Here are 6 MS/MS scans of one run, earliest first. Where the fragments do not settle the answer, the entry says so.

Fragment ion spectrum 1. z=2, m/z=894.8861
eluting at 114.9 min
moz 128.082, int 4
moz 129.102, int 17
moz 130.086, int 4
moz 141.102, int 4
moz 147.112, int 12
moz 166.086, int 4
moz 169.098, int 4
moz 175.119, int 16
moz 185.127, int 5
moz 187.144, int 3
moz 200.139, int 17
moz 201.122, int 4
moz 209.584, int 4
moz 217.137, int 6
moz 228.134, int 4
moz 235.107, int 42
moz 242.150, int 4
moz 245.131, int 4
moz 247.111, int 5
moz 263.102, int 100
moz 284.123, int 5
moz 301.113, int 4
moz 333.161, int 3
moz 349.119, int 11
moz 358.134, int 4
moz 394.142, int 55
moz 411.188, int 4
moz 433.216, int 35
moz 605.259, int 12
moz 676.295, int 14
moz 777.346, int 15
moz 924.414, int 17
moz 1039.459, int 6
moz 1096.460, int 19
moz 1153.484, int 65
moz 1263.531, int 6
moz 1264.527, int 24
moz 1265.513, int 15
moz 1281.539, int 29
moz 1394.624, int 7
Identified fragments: 175.119 (y1 +R), 433.216 (y5), 605.259 (y7 +GD), 676.295 (y8 +A), 777.346 (y9 +T), 924.414 (y10 +F), 1096.460 (y12 +GD), 1153.484 (y13 +G), 1281.539 (y14 +Q), 1394.624 (y15 +I), 263.102 (b2 +DF), 394.142 (b3 +M), 1263.531 (y14-H2O), 1264.527 (y14-NH3), 235.107 (a2), 217.137 (int. MI-CO), 242.150 (int. IQ), 245.131 (int. MI), 301.113 (int. AGDG), 358.134 (int. QGGD)
Possible identities:
1) DFMIQGGDFTAGDGSGGR picked at isotope +1, probability 99%

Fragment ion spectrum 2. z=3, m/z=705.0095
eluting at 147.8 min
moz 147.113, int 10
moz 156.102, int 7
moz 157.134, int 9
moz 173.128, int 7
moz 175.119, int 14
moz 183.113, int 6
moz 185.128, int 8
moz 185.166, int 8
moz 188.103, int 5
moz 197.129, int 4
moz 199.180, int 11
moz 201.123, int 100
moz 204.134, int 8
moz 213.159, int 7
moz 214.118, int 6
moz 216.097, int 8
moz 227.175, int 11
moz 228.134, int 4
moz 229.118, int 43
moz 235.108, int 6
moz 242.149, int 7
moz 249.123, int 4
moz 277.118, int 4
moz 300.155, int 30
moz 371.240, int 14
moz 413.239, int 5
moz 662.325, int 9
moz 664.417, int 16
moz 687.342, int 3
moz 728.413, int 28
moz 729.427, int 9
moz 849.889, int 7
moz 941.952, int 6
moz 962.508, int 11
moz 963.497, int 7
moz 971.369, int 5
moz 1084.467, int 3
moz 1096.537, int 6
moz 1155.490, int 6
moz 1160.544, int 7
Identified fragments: 175.119 (y1 +R), 371.240 (y3 +PV), 728.413 (y6 +PM[Oxidation]I), 1160.544 (y10), 849.889 (y14 2+), 941.952 (y16 2+ +AI), 229.118 (b2 +DI), 300.155 (b3 +A), 413.239 (b4 +I), 664.417 (y6-CH4SO), 201.123 (a2), 157.134 (int. IA-CO), 185.128 (int. IA), 197.129 (int. PV), 199.180 (int. IL-CO), 227.175 (int. IL), 242.149 (int. LQ)
Possible identities:
1) DIAILQC[Carbamidomethyl]HGEMDPM[Oxidation]IPVR picked at isotope +2, probability 85%

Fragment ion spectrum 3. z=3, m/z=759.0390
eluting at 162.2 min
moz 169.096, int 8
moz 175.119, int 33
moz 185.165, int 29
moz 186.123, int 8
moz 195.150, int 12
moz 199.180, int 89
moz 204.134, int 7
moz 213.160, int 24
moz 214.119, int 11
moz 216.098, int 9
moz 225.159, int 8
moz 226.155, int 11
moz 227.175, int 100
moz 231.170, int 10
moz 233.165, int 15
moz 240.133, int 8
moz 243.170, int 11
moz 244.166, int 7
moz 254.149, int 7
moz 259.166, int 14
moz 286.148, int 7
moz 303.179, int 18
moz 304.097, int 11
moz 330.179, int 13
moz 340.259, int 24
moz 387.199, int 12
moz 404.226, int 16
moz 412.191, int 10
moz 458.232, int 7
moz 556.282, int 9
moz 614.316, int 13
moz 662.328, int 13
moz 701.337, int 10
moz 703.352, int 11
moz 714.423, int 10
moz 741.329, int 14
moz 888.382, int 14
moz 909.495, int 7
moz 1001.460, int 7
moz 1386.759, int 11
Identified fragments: 888.382 (y7), 1001.460 (y8 +L), 254.149 (b2 +[Delta:H(2)C(2)]-NL), 226.155 (a2)
Possible identities:
1) [Delta:H(2)C(2)]-NLDSIKNTFSQLSELHC[Carbamidomethyl]DK, probability 35%

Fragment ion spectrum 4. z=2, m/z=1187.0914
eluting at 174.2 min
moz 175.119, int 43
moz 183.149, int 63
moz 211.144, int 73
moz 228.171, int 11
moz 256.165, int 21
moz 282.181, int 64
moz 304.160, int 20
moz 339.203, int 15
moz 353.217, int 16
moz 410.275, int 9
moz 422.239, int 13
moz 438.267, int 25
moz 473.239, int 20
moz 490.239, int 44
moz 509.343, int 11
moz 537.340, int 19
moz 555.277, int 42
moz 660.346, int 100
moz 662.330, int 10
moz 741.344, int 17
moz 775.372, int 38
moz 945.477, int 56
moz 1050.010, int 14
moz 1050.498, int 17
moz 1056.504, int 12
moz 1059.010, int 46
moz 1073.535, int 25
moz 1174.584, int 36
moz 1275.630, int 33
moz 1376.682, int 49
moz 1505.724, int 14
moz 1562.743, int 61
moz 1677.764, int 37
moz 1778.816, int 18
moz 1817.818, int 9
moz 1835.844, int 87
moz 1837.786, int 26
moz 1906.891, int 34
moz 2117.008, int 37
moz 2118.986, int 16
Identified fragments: 175.119 (y1 +R), 304.160 (y2 +E), 490.239 (y3 +W), 660.346 (y5 +GL), 775.372 (y6 +D), 945.477 (y8 +GL), 1073.535 (y9 +Q), 1174.584 (y10 +T), 1275.630 (y11 +T), 1376.682 (y12 +T), 1505.724 (y13 +E), 1562.743 (y14 +G), 1677.764 (y15 +D), 1778.816 (y16 +T), 1835.844 (y17 +G), 1906.891 (y18 +A), 2117.008 (y20 +PL), 1059.010 (y20 2+), 256.165 (b3 +GVV), 353.217 (b4 +P), 537.340 (b6 +LA), 1056.504 (y9-NH3), 1817.818 (y17-H2O), 1050.010 (y20-H2O 2+), 1050.498 (y20-NH3 2+), 228.171 (a3), 509.343 (a6), 183.149 (int. PL-CO), 211.144 (int. PL), 282.181 (int. PLA), 339.203 (int. PLAG), 555.277 (int. PLAGTD)
Possible identities:
1) GVVPLAGTDGETTTQGLDGLWER picked at isotope +1, probability 99%

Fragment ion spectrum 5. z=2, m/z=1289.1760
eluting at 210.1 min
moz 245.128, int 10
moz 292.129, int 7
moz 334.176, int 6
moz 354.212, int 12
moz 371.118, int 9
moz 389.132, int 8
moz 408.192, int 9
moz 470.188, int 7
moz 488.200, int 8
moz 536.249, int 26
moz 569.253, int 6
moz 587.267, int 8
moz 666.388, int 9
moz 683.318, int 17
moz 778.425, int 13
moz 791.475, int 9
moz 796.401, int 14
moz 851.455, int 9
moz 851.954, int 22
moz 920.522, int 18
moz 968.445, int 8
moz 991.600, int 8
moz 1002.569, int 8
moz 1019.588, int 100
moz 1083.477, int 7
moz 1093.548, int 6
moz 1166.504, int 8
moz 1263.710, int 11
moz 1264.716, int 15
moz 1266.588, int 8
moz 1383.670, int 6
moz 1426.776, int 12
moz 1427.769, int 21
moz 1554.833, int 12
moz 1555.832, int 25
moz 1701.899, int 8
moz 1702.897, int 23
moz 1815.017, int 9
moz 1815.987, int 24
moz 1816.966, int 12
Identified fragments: 354.212 (b4), 791.475 (b8), 920.522 (b9 +E), 1019.588 (b10 +V), 1263.710 (b12 +PF), 1426.776 (b13 +Y), 1554.833 (b14 +Q), 1701.899 (b15 +F), 851.455 (b15 2+), 1002.569 (b10-NH3), 1093.548 (b20-NH3 2+), 991.600 (a10), 389.132 (int. GDDT), 408.192 (int. PFY), 536.249 (int. PFYQ), 683.318 (int. PFYQF), 796.401 (int. PFYQFI), 851.954 (b15 2+ M+1), 1264.716 (b12 M+1), 1427.769 (b13 M+1), 1555.832 (b14 M+1), 1702.897 (b15 M+1)
Possible identities:
1) KGPAPLNLEVPFYQFIGDDTVVVG picked at isotope +2, probability 90%

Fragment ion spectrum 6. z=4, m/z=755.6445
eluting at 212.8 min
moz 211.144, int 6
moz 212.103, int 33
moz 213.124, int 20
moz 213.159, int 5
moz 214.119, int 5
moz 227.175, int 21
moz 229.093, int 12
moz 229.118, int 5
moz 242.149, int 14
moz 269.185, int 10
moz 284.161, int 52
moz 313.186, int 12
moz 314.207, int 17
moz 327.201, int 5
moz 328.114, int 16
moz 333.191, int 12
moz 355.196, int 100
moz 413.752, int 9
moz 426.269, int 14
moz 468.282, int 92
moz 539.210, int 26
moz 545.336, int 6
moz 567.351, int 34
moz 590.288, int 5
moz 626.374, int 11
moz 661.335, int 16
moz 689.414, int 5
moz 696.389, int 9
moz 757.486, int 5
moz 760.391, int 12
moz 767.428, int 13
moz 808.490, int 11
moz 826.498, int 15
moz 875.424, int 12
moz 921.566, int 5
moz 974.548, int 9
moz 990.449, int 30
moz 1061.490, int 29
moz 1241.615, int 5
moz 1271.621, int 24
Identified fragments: 333.191 (y2 +WK), 590.288 (y4 +EQ), 661.335 (y5 +A), 760.391 (y6 +V), 875.424 (y7 +D), 990.449 (y8 +N[Deamidated]), 1061.490 (y9 +A), 1271.621 (y11 +PL), 314.207 (b3 +TVL), 826.498 (b8), 808.490 (b8-H2O), 921.566 (b9-H2O), 313.186 (int. IQA), 328.114 (int. PDD), 426.269 (int. IQAL), 539.210 (int. PNPDD)
Possible identities:
1) TVLLSIQALLSAPNPDDPLAN[Deamidated]DVAEQWK, probability 90%

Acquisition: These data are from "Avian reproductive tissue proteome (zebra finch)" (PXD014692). The biological material was derived from Taeniopygia guttata. The study characterises the germline-restricted chromosome (GRC) of the zebra finch and tests whether GRC-linked gene paralogs are translated. Testes from seven males and ovaries from two females were analysed by gel-fractionated shotgun proteomics, searching for peptides specific to GRC-linked versus autosomal paralogs. The sample: run type: fraction series; extract: RIPA buffer protein extract, SDS-PAGE in-gel tryptic digest. Protease used: trypsin. Data were collected with HCD fragmentation on Q Exactive.